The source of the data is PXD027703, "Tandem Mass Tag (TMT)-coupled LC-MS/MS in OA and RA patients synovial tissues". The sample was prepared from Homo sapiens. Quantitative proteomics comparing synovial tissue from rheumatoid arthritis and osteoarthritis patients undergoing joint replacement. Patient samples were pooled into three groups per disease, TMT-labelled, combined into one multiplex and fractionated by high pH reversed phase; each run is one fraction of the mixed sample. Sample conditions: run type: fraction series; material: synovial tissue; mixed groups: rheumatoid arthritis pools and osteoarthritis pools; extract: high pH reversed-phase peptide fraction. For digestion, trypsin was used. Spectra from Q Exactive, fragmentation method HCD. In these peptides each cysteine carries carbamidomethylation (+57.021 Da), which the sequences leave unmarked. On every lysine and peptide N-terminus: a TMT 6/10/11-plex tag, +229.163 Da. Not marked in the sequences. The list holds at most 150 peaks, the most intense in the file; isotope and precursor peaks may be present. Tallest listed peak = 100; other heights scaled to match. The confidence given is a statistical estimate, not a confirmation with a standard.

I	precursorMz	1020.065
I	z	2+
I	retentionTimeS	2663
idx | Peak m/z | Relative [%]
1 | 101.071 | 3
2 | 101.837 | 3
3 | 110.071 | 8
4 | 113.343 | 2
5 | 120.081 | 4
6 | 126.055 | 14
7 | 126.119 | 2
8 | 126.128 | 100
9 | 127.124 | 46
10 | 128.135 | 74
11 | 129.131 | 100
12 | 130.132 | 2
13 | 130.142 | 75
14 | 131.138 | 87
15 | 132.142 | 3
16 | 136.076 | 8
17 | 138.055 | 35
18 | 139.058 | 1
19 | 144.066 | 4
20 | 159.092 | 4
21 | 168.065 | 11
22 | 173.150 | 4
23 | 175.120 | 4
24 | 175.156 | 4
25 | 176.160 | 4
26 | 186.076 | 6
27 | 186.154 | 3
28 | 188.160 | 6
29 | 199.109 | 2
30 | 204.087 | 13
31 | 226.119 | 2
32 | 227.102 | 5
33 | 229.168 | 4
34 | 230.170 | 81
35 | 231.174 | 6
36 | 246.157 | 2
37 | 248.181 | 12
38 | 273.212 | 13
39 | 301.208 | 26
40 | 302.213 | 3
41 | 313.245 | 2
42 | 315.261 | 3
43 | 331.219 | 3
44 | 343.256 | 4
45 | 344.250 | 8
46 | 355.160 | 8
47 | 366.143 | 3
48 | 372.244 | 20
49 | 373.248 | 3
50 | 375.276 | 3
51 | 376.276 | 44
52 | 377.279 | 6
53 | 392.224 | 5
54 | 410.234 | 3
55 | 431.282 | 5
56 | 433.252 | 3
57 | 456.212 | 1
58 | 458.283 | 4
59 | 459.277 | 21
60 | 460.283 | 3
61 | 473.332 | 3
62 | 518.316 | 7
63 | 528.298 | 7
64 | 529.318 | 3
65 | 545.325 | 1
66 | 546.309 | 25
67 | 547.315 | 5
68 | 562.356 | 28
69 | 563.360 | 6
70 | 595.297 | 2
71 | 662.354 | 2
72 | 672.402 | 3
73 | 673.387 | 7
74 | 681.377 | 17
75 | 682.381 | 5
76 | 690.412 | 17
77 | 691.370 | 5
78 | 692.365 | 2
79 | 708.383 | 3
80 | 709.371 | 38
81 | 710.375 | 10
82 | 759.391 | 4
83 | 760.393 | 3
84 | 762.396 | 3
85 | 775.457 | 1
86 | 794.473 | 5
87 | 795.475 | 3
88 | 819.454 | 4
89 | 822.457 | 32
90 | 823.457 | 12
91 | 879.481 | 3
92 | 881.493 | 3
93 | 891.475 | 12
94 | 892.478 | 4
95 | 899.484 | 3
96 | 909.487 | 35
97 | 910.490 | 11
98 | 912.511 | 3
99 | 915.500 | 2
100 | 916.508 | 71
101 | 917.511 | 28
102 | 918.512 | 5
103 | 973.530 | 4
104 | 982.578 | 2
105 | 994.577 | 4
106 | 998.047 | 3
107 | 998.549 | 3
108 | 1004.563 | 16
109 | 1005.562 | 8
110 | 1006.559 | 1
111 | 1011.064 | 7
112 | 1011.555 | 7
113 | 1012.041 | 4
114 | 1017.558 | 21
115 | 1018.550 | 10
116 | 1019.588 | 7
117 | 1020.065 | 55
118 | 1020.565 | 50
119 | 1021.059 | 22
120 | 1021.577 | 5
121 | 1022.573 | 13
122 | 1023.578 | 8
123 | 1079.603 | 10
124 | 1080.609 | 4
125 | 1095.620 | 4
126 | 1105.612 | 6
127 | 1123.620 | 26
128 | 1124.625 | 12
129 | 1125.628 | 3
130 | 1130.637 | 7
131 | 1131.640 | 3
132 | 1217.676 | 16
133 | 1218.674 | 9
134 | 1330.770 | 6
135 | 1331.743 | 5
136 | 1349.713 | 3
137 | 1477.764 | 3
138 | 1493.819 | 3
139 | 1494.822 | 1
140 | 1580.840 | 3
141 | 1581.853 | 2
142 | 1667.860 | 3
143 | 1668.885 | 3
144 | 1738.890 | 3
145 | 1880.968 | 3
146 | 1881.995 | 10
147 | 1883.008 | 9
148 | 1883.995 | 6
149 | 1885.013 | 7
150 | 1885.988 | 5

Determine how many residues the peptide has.
The peptide is 14 residues long.

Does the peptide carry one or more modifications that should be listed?
Modifications to report: none.

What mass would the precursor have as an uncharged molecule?
With 1.00728 as the proton mass, (m/z − 1.00728) × 2 = 2038.115 Da.

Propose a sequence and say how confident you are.
AASSYLSLTPEQWK [confident]

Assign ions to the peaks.
129.13,reporter
126.13,reporter
131.14,reporter
230.17,tag ion
130.14,reporter
128.14,reporter
916.51,y_5
1020.07,precursor^2
1020.57,precursor^2 13C
127.12,reporter
376.28,y_1
709.37,b_5
909.49,b_7
822.46,b_6
562.36,y_2
917.51,y_5 13C
1123.62,b_9
301.21,b_1
546.31,b_4
1021.06,precursor^2 13C2
459.28,b_3
1017.56,y_6
372.24,b_2
690.41,y_3
681.38,a_5
1217.68,y_8
1004.56,b_8-18
1022.57,b_8
273.21,a_1
1124.63,b_9 13C
823.46,b_6 13C
891.48,b_7-18
910.49,b_7 13C
710.38,b_5 13C
1218.67,y_8 13C
1023.58,b_8 13C
355.16,internal PEQ
136.08,Imm-Y
344.25,a_2
1005.56,b_8-18 13C
1130.64,y_7
673.39,y_3-17
528.30,b_4-18
1011.06,precursor-18^2
518.32,a_4
1330.77,y_9
377.28,y_1 13C
231.17,tag ion 13C
1105.61,b_9-18
563.36,y_2 13C
431.28,a_3
547.32,b_4 13C
682.38,a_5 13C
918.51,y_5 13C2
227.10,internal PE
994.58,a_8
819.45,y_4
892.48,b_7-18 13C
159.09,Imm-W
1095.62,a_9
881.49,a_7
132.14,reporter 13C
1131.64,y_7 13C
1580.84,y_11
1349.71,b_11
1477.76,b_12
899.48,y_5-17
1125.63,b_9 13C2
302.21,b_1 13C
373.25,b_2 13C
672.40,y_3-18
460.28,b_3 13C
101.07,Imm-Q
1493.82,y_10
199.11,internal TP
126.12,reporter
130.13,reporter
1581.85,y_11 13C
456.21,internal TPEQ
1006.56,b_8-18 13C2
545.33,y_2-17
1494.82,y_10 13C